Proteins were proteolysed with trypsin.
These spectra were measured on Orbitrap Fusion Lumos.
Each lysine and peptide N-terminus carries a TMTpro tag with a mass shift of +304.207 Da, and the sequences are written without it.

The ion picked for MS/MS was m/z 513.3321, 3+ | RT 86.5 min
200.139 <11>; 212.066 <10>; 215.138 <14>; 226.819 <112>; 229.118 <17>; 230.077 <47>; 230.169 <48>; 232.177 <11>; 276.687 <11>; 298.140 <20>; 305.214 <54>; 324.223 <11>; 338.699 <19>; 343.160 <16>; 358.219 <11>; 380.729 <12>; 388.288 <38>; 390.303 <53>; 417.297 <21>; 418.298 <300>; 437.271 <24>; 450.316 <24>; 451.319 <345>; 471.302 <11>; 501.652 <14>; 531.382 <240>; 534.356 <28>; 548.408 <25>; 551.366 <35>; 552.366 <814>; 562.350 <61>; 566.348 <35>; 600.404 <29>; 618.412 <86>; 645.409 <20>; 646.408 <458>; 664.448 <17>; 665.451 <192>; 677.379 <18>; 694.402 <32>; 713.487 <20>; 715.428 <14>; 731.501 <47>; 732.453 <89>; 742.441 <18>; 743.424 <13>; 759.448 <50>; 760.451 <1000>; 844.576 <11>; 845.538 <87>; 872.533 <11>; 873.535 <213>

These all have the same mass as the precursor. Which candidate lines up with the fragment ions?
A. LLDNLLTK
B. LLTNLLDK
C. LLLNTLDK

Choose A, LLDNLLTK. Matched b and y ion counts: 9 for A, 4 for B and 4 for C.

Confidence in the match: 0.99
Ion assignments: 760.45 = b4 | 552.37 = y2 | 646.41 = b3 | 451.32 = y1 | 418.30 = b1 | 531.38 = b2 | 873.54 = b5 | 665.45 = y3 | 732.45 = a4 | 845.54 = a5 | 618.41 = a3 | 305.21 = intact tag | 390.30 = a1 | 230.08 = int(DN) | 534.36 = y2-H2O | 742.44 = b4-H2O | 229.12 = int(LD) | 343.16 = int(LDN) | 215.14 = int(LT) | 743.42 = b4-NH3 | 324.22 = y3-H2O++ | 276.69 = y2++